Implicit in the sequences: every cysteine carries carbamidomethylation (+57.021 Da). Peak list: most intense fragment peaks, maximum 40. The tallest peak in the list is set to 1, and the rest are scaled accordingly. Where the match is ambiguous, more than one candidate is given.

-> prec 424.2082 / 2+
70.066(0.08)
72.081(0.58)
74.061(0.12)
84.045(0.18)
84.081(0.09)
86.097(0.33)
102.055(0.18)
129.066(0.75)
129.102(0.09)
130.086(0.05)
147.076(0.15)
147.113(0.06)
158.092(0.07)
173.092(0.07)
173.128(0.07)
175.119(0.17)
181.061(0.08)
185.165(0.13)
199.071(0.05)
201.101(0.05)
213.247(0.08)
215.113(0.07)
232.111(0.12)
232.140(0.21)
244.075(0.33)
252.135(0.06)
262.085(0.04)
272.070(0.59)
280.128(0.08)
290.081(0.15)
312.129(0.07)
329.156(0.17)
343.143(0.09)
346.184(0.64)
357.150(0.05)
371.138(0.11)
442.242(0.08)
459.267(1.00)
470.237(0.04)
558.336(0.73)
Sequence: ECVINGR
ID confidence: confident
Modifications: only the fixed ones; Formula: C33H58N12O12S; Taxon: Dreissena polymorpha; Order taken from the database: E1-C2
Fragment annotation:
immonium V	72.081
immonium E-H2O	84.045
immonium L/I	86.097
a1	102.055
y1-NH3	158.092
y1	175.119
y2-NH3	215.113
y2	232.140
a2	262.085
b2-H2O	272.070
b2	290.081
y3-NH3	329.156
y3	346.184
b3-H2O	371.138
y4-NH3	442.242
y4	459.267
y5	558.336

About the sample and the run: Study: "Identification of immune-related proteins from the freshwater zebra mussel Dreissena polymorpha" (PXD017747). Organism: Dreissena polymorpha. Proteins were digested with trypsin. Instrument: Q Exactive HF.